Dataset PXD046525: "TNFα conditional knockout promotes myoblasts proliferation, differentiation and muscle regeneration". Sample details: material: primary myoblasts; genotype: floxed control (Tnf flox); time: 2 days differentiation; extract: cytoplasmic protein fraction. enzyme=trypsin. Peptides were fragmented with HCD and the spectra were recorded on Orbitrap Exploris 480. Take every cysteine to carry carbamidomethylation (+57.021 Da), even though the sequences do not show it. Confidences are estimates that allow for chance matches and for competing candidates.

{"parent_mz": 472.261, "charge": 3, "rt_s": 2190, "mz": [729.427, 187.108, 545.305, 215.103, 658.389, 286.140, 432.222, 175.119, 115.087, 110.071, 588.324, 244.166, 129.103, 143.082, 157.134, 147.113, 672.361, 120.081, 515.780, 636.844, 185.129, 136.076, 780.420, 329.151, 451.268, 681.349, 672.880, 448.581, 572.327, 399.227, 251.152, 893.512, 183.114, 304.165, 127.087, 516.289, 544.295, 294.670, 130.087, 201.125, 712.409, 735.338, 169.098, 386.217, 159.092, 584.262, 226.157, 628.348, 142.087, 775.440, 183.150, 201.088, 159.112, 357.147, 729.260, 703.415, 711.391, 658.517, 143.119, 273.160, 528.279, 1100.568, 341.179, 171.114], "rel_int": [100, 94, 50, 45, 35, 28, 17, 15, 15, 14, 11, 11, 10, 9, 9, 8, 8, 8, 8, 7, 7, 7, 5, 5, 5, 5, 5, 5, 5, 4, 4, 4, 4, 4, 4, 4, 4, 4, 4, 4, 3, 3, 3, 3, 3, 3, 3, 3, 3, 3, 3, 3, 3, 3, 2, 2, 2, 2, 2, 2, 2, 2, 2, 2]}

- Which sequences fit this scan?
  1. AAELHLVHWNPK 99%

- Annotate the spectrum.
  147.113 -> y1, 244.166 -> y2, 544.295 -> y4, 681.349 -> y5, 341.179 -> y5(2+), 780.420 -> y6, 893.512 -> y7, 515.780 -> y8(2+), 572.327 -> y9(2+), 636.844 -> y10(2+), 672.361 -> y11(2+), 448.581 -> y11(3+), 143.082 -> b2, 129.103 -> y1-H2O, 130.087 -> y1-NH3, 226.157 -> y2-H2O, 115.087 -> a2, 110.071 -> immonium H, 159.092 -> immonium W